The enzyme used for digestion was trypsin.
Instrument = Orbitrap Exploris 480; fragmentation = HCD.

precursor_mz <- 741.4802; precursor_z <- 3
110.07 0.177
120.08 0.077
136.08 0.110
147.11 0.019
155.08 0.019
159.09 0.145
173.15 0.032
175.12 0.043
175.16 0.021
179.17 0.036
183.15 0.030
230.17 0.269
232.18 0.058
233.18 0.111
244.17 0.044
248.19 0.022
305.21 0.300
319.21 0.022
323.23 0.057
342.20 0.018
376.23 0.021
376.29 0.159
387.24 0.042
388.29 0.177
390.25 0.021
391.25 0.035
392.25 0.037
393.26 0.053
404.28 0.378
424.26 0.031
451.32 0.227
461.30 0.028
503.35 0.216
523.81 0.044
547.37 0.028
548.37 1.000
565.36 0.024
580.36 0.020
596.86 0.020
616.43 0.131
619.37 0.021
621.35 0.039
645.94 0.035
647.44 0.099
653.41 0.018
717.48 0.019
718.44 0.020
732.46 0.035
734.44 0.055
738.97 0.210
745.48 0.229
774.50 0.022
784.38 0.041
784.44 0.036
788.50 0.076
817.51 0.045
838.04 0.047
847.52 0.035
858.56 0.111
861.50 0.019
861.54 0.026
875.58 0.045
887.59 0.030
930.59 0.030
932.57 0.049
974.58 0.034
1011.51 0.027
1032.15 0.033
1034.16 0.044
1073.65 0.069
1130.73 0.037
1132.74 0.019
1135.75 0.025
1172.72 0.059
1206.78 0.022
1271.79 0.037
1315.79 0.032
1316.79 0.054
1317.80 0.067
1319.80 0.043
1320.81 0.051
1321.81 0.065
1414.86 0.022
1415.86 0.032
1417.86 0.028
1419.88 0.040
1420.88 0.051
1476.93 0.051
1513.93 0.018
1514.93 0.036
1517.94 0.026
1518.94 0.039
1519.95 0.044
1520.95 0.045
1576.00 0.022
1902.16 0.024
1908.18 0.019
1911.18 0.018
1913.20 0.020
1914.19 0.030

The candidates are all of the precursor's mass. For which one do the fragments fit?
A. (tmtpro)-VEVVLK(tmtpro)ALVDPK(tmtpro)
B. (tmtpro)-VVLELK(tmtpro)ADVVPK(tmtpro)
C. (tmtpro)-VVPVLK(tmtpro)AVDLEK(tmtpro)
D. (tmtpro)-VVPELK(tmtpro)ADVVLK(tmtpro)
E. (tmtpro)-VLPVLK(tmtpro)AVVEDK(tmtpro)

Candidate B: (tmtpro)-VVLELK(tmtpro)ADVVPK(tmtpro). Matching the b and y ions to the spectrum gives 4 for A, 16 for B, 4 for C, 3 for D and 2 for E.

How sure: 0.99
Fragment ions:
| m/z | ion |
|---|---|
| 548.37 | y2 |
| 404.28 | b1 |
| 305.21 | whole tag |
| 745.48 | b4 |
| 451.32 | y1 |
| 503.35 | b2 |
| 738.97 | b8++ |
| 376.29 | a1 |
| 616.43 | b3 |
| 858.56 | b5 |
| 647.44 | y3 |
| 788.50 | b9++ |
| 1476.93 | b8 |
| 932.57 | y6 |
| 838.04 | b10++ |
| 645.94 | b6++ |
| 732.46 | int(LK(tmtpro)AD) |
| 861.54 | y5 |
| 1576.00 | b9 |
| 619.37 | int(K(tmtpro)AD) |
| 718.44 | int(K(tmtpro)ADV) |
| 717.48 | a4 |
| 342.20 | int(VLE) |